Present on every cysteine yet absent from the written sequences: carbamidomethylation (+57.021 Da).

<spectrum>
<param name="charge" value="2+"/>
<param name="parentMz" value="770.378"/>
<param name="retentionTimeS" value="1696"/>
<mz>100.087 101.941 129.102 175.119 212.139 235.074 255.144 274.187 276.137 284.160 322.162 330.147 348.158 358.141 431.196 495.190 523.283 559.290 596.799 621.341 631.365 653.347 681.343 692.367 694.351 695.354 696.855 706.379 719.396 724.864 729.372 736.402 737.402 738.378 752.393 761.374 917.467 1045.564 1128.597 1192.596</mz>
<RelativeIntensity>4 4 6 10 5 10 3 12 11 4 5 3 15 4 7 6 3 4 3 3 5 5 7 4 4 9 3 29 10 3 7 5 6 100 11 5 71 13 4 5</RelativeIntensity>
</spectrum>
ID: M[Oxidation]SLM[Oxidation]KPTTNTEVR, 0.99
Calculated mass: 1538.7433 Da; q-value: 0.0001; Species: Marchantia polymorpha; Stretches of unproven order: P6-E11
Explained peaks:
- y1, 175.119
- b2, 235.074
- y2, 274.187
- b3-64, 284.160
- b3-18, 330.147
- b3, 348.158
- b4-64, 431.196
- b4, 495.190
- y9^2+, 523.283
- b5-64, 559.290
- y10^2+, 596.799
- y11-64^2+, 621.341
- y11^2+, 653.347
- y12^2+, 696.855
- parent-64^2+, 738.378
- parent-18^2+, 761.374
- y8, 917.467
- y9, 1045.564
- y10-64, 1128.597
- y10, 1192.596

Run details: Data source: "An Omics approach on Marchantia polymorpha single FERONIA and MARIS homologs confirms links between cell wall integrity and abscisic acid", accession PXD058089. The sample was sourced from Marchantia polymorpha. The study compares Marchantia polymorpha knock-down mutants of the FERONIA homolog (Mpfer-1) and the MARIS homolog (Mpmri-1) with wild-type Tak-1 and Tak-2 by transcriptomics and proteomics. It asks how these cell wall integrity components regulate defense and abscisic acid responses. Recorded for this sample: run type: fraction series; material: thallus with rhizoids; pooled conditions: Tak-1, Tak-2, Mpfer-1, Mpmri-1; extract: strong cation exchange fractionation; fraction: SCX fraction 7. Cleaved with trypsin. For these measurements the instrument was Q Exactive Plus and fragmentation was done by HCD.